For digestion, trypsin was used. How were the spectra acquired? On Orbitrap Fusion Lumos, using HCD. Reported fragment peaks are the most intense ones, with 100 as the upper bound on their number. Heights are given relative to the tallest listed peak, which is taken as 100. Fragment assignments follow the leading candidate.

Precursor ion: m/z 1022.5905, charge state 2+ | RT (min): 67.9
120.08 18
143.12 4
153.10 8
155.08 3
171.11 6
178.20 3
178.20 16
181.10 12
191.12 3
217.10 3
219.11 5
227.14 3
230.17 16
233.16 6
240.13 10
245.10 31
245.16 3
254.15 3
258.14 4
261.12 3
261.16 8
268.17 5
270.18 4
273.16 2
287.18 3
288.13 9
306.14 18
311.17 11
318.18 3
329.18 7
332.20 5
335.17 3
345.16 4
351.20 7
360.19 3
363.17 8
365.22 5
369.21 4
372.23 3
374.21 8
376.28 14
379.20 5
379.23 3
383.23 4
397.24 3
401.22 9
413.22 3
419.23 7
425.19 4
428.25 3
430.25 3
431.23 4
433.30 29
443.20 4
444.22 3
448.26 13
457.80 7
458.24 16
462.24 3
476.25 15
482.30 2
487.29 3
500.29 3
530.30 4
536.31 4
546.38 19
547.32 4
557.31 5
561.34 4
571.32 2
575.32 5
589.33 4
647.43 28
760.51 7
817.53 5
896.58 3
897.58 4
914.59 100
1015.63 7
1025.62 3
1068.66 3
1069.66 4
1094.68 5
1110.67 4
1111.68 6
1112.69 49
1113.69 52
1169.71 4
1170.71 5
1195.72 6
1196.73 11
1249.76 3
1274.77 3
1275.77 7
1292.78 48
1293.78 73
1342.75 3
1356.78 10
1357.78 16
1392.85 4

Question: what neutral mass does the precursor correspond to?
Result 2043.166 Da; calc: (m/z − 1.00728) × 2.

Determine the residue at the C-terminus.
Residue: lysine (K).

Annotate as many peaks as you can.
- 376.28: y1
- 433.30: y2
- 546.38: y3
- 647.43: y4
- 760.51: y5
- 817.53: y6
- 914.59: y7
- 1015.63: y8
- 1112.69: y9
- 1356.78: y11
- 171.11: b2
- 258.14: b3
- 329.18: b4
- 476.25: b5
- 589.33: b6
- 896.58: y7-H2O
- 1094.68: y9-H2O
- 1195.72: y10-CH4SO
- 1292.78: y11-CH4SO
- 153.10: b2-H2O
- 240.13: b3-H2O
- 311.17: b4-H2O
- 458.24: b5-H2O
- 571.32: b6-H2O
- 143.12: a2
- 448.26: a5
- 561.34: a6
- 268.17: int(PGL)
- 288.13: int(SAF-H2O)
- 306.14: int(SAF)
- 332.20: int(AFL)
- 369.21: int(TPGL)
- 419.23: int(ISAF)
- 443.20: int(PM(ox)PT)
- 482.30: int(PGLTL)
- 120.08: immonium F
- 230.17: intact tag
- 897.58: y7-H2O M+1
- 1113.69: y9 M+1
- 1293.78: y11-CH4SO M+1

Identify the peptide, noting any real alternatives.
GISAFLVPM(ox)PTPGLTLGK(tmt) [0.95]

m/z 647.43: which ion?
m/z 647.43 is identified as y4, representing the last 4 residues (TLGK), charge 1+.

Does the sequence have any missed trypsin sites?
No, none.